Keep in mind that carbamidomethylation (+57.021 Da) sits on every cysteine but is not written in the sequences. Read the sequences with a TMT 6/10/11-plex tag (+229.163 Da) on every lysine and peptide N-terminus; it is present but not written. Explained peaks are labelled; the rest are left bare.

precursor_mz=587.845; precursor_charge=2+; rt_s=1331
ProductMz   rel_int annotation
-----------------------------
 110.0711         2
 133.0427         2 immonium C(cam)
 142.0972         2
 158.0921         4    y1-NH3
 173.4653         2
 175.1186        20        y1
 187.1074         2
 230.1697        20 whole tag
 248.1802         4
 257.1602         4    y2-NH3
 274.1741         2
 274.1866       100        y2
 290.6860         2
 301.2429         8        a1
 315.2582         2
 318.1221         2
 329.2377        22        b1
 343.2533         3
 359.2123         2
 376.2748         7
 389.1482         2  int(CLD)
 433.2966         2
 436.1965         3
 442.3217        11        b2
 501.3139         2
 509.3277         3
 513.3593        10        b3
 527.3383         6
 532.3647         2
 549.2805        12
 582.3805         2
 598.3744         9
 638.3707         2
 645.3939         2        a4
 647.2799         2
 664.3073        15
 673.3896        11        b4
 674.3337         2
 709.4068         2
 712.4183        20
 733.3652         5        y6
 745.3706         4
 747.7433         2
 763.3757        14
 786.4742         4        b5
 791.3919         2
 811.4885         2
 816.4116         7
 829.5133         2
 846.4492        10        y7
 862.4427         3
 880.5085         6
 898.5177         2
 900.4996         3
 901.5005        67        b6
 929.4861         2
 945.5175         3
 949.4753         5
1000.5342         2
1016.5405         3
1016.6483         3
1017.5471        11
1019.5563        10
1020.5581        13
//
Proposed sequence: VIACLDVR
Match probability: 99%
Next best: nothing close
Modifications: only the fixed ones
Formula: C48[13C]4H92N13[15N]O14S
Calculated mass: 1173.6743 Da
Matched intensity: 59%
Bonds covered: 7 of 7
Source protein: Imidazole glycerol phosphate synthase hisHF (CTHT_0040360, G0S9Y8)
Position in protein: 238-245
Protein's organism: Chaetomium thermophilum

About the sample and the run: Source species: Thermochaetoides thermophila. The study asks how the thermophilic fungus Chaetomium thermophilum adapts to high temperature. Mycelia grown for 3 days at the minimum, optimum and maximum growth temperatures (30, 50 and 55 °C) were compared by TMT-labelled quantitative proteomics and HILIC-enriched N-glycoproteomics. Experimental condition: strain: CGMCC 3.17990; material: mycelium; medium: CCM medium; time: 3 days growth; temperature: 30, 50 and 55 °C mixed in one TMT set; fraction: 13. enzyme=trypsin. These are HCD spectra acquired on Q Exactive Plus.